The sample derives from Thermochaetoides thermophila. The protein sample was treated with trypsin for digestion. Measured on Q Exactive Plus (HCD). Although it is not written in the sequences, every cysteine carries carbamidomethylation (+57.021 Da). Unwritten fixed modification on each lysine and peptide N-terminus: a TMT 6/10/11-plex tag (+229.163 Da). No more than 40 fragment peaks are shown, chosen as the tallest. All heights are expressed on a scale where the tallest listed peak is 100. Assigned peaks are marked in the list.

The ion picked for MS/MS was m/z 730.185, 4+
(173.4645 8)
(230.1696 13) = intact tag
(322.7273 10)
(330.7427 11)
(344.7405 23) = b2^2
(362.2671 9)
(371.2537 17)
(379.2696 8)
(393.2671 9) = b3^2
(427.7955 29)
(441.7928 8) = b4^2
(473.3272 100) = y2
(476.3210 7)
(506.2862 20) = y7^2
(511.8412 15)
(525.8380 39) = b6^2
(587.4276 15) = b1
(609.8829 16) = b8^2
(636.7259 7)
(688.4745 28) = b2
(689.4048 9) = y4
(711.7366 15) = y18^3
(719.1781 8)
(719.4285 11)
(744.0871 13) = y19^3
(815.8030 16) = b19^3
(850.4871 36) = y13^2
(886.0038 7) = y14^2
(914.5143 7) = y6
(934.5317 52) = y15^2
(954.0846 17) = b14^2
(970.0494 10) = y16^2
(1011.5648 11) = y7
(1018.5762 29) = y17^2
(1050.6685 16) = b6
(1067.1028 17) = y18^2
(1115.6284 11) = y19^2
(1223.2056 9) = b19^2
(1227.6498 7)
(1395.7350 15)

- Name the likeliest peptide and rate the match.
  KTPPPAPAPQRPPLPPQTDPK
ID confidence: 99%

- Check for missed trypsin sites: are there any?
  The sequence shows 1: after K1.

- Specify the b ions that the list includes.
  b1, b2, b3, b4, b6, b8, b14 and b19.

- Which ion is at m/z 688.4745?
  That peak, m/z 688.4745, is b2: the first 2 residues (KT), charge 1+.

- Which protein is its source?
  Eukaryotic translation initiation factor 2 subunit gamma (CTHT_0054370, G0SBQ1, Chaetomium thermophilum), residues 46 to 66.